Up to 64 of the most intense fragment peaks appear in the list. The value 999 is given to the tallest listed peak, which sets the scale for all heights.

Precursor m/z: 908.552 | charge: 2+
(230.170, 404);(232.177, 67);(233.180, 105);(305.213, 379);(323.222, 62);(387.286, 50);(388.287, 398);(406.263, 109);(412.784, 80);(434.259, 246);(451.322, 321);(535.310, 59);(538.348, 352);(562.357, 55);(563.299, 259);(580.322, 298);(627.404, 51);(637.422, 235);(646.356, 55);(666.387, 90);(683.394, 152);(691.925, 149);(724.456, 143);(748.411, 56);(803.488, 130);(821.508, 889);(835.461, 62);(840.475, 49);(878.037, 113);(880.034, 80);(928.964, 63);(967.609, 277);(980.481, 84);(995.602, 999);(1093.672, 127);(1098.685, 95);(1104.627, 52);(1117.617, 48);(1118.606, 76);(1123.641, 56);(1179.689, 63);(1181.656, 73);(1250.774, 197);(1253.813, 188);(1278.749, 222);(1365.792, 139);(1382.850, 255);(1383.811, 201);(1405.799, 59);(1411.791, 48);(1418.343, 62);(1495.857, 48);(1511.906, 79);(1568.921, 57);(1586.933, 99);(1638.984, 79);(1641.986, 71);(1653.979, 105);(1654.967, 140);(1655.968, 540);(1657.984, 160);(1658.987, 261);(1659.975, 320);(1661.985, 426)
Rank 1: (tmtpro)-EEK(tmtpro)PSVSK(tmtpro)
Certainty: firm, 99%
Other candidates: none
Modified residues: a TMTpro tag on the N-terminus, a TMTpro tag on K3 and a TMTpro tag on K8
Chemical formula: C62[13C]21H141N13[15N]6O24
Calculated mass: 1815.0923 Da
Explained intensity: 50%
Backbone bonds with an ion: 7 of 7
From protein: Band 4.1-like protein 2 (EPB41L2, O43491)
Organism: Homo sapiens
Observed mass: 1815.089 Da
Order not fixed by the main ion series: none
Annotated peaks: 305.213 -> intact tag; 406.263 -> a1; 434.259 -> b1; 451.322 -> y1; 535.310 -> a2; 538.348 -> y2; 563.299 -> b2; 627.404 -> y6^2; 637.422 -> y3; 683.394 -> b7^2; 691.925 -> y7^2; 724.456 -> y4; 803.488 -> y5-18; 821.508 -> y5; 967.609 -> a3; 995.602 -> b3; 1179.689 -> b5; 1253.813 -> y6; 1278.749 -> b6; 1365.792 -> b7; 1382.850 -> y7

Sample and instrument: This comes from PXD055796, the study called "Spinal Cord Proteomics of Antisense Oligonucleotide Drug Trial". Organism: Homo sapiens. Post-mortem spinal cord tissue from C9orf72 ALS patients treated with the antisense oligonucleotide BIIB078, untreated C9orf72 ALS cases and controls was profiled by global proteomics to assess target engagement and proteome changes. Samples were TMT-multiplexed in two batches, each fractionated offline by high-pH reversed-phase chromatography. The sample: run type: fraction series; material: spinal cord tissue; extract: high-pH reversed-phase peptide fraction; fraction: 87. Peptides were produced with trypsin as the protease. Which instrument and fragmentation? Orbitrap Astral and HCD.